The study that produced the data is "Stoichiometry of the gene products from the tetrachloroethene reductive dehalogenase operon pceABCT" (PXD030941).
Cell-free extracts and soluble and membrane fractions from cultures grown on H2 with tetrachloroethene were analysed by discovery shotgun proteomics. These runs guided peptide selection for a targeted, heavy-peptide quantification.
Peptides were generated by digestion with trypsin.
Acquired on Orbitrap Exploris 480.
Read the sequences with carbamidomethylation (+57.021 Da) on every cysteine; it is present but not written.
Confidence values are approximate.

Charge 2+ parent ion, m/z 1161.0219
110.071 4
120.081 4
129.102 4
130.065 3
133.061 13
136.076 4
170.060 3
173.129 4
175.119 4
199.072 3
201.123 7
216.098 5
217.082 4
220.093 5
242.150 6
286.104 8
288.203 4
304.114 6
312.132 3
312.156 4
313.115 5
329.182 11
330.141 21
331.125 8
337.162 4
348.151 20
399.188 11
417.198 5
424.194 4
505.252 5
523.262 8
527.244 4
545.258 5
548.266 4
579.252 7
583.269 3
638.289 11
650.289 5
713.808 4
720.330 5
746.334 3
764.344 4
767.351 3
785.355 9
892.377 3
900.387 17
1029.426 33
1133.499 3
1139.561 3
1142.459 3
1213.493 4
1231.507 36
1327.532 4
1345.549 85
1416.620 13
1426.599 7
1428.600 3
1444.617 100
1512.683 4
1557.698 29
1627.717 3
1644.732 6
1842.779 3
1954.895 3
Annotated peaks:
y1 +N: 133.061
y2 +S: 220.093
y3 +Q: 348.151
y5 +SI: 548.266
y7 +SE: 764.344
b4: 337.162
b5 +S: 424.194
b6 +V: 523.262
b7 +D: 638.289
b8 +F: 785.355
b9 +D: 900.387
b10 +E: 1029.426
b12 +MA: 1231.507
b13 +N: 1345.549
b14 +V: 1444.617
b15 +L: 1557.698
b16 +S: 1644.732
y3-H2O: 330.141
y3-NH3: 331.125
y7-H2O: 746.334
b6-H2O: 505.252
b8-H2O: 767.351
b11-H2O: 1142.459
b12-H2O: 1213.493
b13-H2O: 1327.532
b14-H2O: 1426.599
b14-H2O²⁺: 713.808
b16-NH3: 1627.717
a14: 1416.620
internal-LS-CO: 173.129
internal-SE-H2O: 199.072
internal-LS: 201.123
internal-QS: 216.098
internal-SE: 217.082
internal-IQ: 242.150
internal-SES-H2O: 286.104
internal-SES: 304.114
internal-SIQ: 329.182
internal-LSES: 417.198
imm. H: 110.071
imm. F: 120.081
Proposed peptide: AAGHSVDFDEMANVLSESIQSN
Confidence in the match: 99%
Alternatives: none in contention
Modifications: none
Molecular formula: C96H149N27O38S
Mass error: +0.6 ppm
Share of listed intensity explained: 85%
Cleavages seen: 16 of 21
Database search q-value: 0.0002
Cleavage: one end was not made by the enzyme